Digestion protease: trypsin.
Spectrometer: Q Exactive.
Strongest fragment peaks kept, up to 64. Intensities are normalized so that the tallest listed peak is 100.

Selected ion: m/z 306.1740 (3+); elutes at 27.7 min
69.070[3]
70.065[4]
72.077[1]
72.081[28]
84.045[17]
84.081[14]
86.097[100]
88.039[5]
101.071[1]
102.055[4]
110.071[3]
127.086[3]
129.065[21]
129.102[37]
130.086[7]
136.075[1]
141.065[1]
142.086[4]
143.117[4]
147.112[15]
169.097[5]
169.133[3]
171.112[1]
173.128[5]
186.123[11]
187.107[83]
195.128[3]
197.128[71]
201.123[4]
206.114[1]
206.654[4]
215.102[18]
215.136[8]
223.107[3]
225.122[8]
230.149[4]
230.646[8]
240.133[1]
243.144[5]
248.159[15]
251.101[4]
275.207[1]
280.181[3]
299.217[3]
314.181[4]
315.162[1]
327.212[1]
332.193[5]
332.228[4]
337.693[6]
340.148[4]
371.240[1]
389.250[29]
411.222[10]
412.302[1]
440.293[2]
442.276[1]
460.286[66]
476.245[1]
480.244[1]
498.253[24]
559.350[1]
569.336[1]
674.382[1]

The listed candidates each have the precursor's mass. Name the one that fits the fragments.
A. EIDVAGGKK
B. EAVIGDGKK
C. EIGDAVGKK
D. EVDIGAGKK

Answer: A, EIDVAGGKK.

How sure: almost certain, 99%
Interpreted peaks: 72.081 -> V immonium, 84.045 -> E-H2O immonium, 84.081 -> K-NH3 immonium, 86.097 -> L/I immonium, 88.039 -> D immonium, 101.071 -> internal AG-CO, 102.055 -> a1, 129.065 -> internal AG, 129.102 -> y1-H2O, 130.086 -> y1-NH3, 143.117 -> internal VA-CO, 147.112 -> y1, 171.112 -> internal VA, 186.123 -> internal GK, 187.107 -> internal DV-CO, 195.128 -> y4 2+, 215.102 -> internal DV, 215.136 -> a2, 225.122 -> b2-H2O, 230.646 -> y5 2+, 243.144 -> internal GGK, 275.207 -> y2, 280.181 -> y6 2+, 314.181 -> internal AGGK, 332.228 -> y3, 337.693 -> y7 2+, 340.148 -> b3-H2O, 371.240 -> y4-H2O, 389.250 -> y4, 460.286 -> y5, 559.350 -> y6, 674.382 -> y7